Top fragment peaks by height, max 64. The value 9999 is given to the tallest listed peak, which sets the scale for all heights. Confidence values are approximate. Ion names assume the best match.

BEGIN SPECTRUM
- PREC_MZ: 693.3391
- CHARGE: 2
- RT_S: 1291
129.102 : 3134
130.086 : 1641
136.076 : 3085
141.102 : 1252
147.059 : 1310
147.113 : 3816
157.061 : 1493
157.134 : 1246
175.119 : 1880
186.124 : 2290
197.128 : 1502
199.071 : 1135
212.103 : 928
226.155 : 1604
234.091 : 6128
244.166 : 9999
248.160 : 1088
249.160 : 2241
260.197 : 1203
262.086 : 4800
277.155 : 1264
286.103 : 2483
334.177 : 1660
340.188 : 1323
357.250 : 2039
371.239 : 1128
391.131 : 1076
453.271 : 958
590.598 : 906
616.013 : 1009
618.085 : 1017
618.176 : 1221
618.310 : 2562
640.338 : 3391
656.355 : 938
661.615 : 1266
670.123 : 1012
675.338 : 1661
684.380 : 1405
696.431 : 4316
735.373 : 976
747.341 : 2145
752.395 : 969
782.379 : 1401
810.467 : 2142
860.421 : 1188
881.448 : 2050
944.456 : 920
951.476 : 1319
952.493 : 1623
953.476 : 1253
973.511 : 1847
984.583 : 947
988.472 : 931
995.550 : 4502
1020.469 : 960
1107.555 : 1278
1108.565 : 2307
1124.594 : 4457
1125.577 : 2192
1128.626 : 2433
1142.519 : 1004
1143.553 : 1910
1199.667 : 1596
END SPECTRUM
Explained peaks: 147.113 = y1 +K | 244.166 = y2 +P | 357.250 = y3 +L | 696.431 = y6 +PEL | 810.467 = y7 +N | 995.550 = y9 +GQ | 1124.594 = y10 +E | 262.086 = b2 +SC(pam) | 391.131 = b3 +E | 1142.519 = b10 | 129.102 = y1-H2O | 130.086 = y1-NH3 | 226.155 = y2-H2O | 234.091 = a2 | 340.188 = PEL internal | 453.271 = PELL internal
Call: SC(pam)EGQNPELLPK 0.75 or anything else 0.25

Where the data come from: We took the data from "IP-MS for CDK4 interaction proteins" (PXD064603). Taxonomy: Homo sapiens. Sample details: strain: HEK-293T; material: cells; genotype: Flag-CDK4 overexpression; treatment: anti-Flag immunoprecipitation; time: 48 h after transfection; extract: Flag M2-agarose pull-down, SDS-PAGE. Protein cleavage by trypsin. Tandem mass spectra were obtained on Orbitrap Fusion Lumos by means of HCD fragmentation.